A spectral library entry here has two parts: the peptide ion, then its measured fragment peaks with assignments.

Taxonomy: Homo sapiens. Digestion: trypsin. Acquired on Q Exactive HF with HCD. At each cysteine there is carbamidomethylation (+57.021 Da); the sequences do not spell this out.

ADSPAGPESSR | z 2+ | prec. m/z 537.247
> [101.071,94]
> [101.107,38]
> [110.072,69]
> [112.087,74] (R-17 immonium)
> [120.081,55]
> [129.066,64]
> [129.102,830]
> [130.086,44]
> [136.075,42]
> [141.066,45]
> [141.102,69]
> [147.113,85]
> [157.096,40]
> [157.108,66] (y1-18)
> [158.092,40] (y1-17)
> [167.055,48]
> [169.097,93]
> [173.128,42]
> [175.119,349] (y1)
> [185.092,59]
> [185.165,81]
> [187.071,98] (b2)
> [205.097,92]
> [213.159,50]
> [216.560,114]
> [222.124,131]
> [228.134,39]
> [238.119,73]
> [239.150,282]
> [240.133,229]
> [245.124,44] (y2-17)
> [257.161,131]
> [274.104,44] (b3)
> [288.141,35] (y5(2+))
> [299.062,109]
> [300.062,138]
> [310.176,39]
> [349.183,40] (y3)
> [367.183,64]
> [392.191,46]
> [400.698,321] (y8(2+))
> [408.696,58]
> [416.038,59]
> [435.210,46] (y9-18(2+))
> [437.715,37]
> [444.213,48] (y9(2+))
> [463.718,89]
> [493.248,46]
> [502.242,38]
> [509.277,204]
> [517.272,121]
> [519.259,85]
> [520.251,205]
> [528.765,75]
> [575.277,157] (y5)
> [632.301,387] (y6)
> [703.337,236] (y7)
> [719.328,59]
> [800.388,191] (y8)
> [816.384,999]
> [862.401,36]
> [887.419,43] (y9)
> [927.402,39]
> [944.436,48]
Assignment confidence: 99%

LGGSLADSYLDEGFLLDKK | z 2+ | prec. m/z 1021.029
> [101.071,202]
> [120.081,746] (F immonium)
> [129.103,949] (y1-18)
> [130.087,228] (y1-17)
> [136.076,328] (Y immonium)
> [138.055,195]
> [143.118,226] (a2)
> [147.113,511] (y1)
> [171.112,453] (b2)
> [175.119,236]
> [197.129,213]
> [204.087,282]
> [217.231,292]
> [228.135,345] (b3)
> [234.146,252]
> [244.130,233] (int. DK)
> [244.166,230]
> [258.109,212]
> [258.144,197] (int. GSL)
> [267.150,335]
> [269.162,217]
> [275.207,984] (y2)
> [287.171,359] (a4)
> [295.145,317]
> [297.155,862] (b4-18)
> [303.268,316]
> [315.166,759] (b4)
> [341.183,223]
> [358.210,212]
> [368.195,300]
> [382.248,206]
> [386.206,474]
> [390.234,558] (y3)
> [400.255,700] (a5)
> [410.242,313] (b5-18)
> [428.253,232] (b5)
> [471.295,244] (a6)
> [481.279,289] (b6-18)
> [499.289,265] (b6)
> [503.316,540] (y4)
> [546.278,239]
> [614.312,392] (b7)
> [616.399,436] (y5)
> [820.494,414] (y7)
> [928.455,484]
> [935.982,221] (y17(2+))
> [936.478,293] (y17(2+) isotope)
> [949.538,719] (y8)
> [1012.026,245] (p-18(2+))
> [1013.013,260]
> [1015.494,373]
> [1064.560,986] (y9)
> [1066.543,190]
> [1092.521,216] (b11)
> [1093.532,351]
> [1102.523,403]
> [1114.532,239]
> [1177.650,884] (y10)
> [1340.703,462] (y11)
> [1387.646,390]
> [1427.750,838] (y12)
> [1542.778,999] (y13)
> [1613.807,876] (y14)
> [1646.767,203]
Assignment confidence: 99%

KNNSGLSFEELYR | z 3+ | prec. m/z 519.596
> [101.071,44]
> [102.055,121] (E immonium)
> [104.053,79]
> [110.072,86]
> [113.071,39] (b2-18(2+))
> [120.081,999] (F immonium)
> [129.102,254]
> [130.065,39]
> [130.086,90]
> [136.076,313] (Y immonium)
> [143.118,39]
> [147.113,114]
> [155.082,41]
> [157.134,41]
> [159.077,68]
> [159.092,162]
> [167.056,78]
> [173.092,39]
> [173.128,40] (int. LS-28)
> [175.119,198] (y1)
> [186.123,69]
> [187.144,49]
> [197.128,45]
> [199.180,76]
> [201.123,57] (int. LS)
> [207.113,142] (int. SF-28)
> [214.119,54]
> [216.819,59]
> [217.098,132] (int. SF-18)
> [217.135,38]
> [235.106,68] (int. SF)
> [245.093,73]
> [249.124,46] (int. FE-28)
> [259.108,71] (int. FE-18)
> [260.196,40]
> [262.119,83]
> [267.117,59]
> [276.133,76]
> [277.119,43] (int. FE)
> [299.062,239]
> [321.155,41] (y2-17)
> [338.182,115] (y2)
> [344.976,42]
> [359.032,41]
> [388.724,96]
> [415.036,41]
> [451.268,115] (y3)
> [501.238,87] (b5)
> [580.311,246] (y4)
> [614.325,75] (b6)
> [616.311,73]
> [617.304,57]
> [679.389,39]
> [683.351,53] (b7-18)
> [691.344,58] (y5-18)
> [701.358,66] (b7)
> [709.352,245] (y5)
> [752.403,65]
> [755.423,42]
> [775.439,76]
> [776.442,221]
> [778.435,38]
> [856.417,80] (y6)
> [943.447,67] (y7)
Assignment confidence: 99%

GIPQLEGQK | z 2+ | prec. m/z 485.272
> [101.071,48] (Q immonium)
> [102.055,85] (E immonium)
> [110.072,432]
> [115.087,68]
> [120.081,182]
> [129.065,34]
> [129.102,234] (y1-18)
> [130.087,97] (y1-17)
> [136.076,368]
> [141.102,37]
> [143.118,234] (a2)
> [147.113,144] (y1)
> [155.081,182]
> [158.092,41]
> [166.061,37]
> [169.097,54]
> [171.113,48] (b2)
> [173.092,118]
> [173.129,94]
> [175.119,258]
> [183.076,75]
> [187.108,56]
> [197.128,50]
> [199.107,69]
> [199.181,69]
> [213.087,67]
> [215.103,41]
> [216.867,49]
> [226.118,161]
> [227.101,64]
> [235.118,47]
> [243.637,221]
> [251.150,48]
> [257.160,45] (y2-18)
> [260.197,37]
> [274.187,999]
> [282.144,37]
> [301.129,100]
> [302.676,39]
> [332.192,40] (y3)
> [339.203,38]
> [372.164,99]
> [389.214,111]
> [391.707,67] (y7-17(2+))
> [400.218,281] (y7(2+))
> [428.213,52]
> [457.281,41]
> [468.245,39]
> [469.241,37]
> [526.239,96]
> [527.235,37]
> [554.234,176]
> [557.305,92]
> [574.319,127] (y5)
> [600.273,38]
> [604.346,60]
> [656.369,62]
> [685.352,36] (y6-17)
> [702.377,60] (y6)
> [780.331,231]
> [799.433,130] (y7)
> [851.408,53]
> [879.396,113]
> [882.468,229]
Assignment confidence: 99%